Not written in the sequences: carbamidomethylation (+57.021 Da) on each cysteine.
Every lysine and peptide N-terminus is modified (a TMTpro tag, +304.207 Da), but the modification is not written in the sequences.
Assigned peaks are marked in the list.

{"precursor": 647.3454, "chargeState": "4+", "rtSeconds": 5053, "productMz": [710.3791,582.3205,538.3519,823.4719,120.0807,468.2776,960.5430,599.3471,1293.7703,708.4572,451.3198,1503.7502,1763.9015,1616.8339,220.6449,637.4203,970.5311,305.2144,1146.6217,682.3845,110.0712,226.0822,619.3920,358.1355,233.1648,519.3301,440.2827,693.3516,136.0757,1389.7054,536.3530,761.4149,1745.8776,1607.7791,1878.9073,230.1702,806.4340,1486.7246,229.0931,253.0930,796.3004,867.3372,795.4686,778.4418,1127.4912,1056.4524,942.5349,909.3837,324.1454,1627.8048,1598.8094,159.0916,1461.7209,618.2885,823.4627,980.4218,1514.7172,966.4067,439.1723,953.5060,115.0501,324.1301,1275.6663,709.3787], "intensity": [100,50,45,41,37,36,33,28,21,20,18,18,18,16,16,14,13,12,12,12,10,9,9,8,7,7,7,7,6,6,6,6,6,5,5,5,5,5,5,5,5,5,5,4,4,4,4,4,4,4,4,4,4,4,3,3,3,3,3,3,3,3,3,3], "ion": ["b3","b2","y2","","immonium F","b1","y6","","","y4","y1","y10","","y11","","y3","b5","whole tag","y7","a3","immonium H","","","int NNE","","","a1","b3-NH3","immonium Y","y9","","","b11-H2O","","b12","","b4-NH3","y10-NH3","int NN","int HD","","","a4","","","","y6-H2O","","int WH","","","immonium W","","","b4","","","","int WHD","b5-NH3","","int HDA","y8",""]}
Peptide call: YNQLFINNEWHDAVSK
P(correct): 99%
Calculated monoisotopic mass: 2585.3524 Da; Mass error: +0.0 ppm; Share of listed intensity explained: 70%; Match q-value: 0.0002

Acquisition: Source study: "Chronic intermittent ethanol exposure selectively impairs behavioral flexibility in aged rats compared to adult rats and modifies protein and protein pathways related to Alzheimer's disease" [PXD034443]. The sample comes from Rattus norvegicus. Experimental condition: material: hippocampus; time: young adult (8 weeks old at start); tmt mix: ethanol gavage and water gavage rats; fraction: 7. Peptides were generated by digestion with trypsin. Recorded on Q Exactive HF.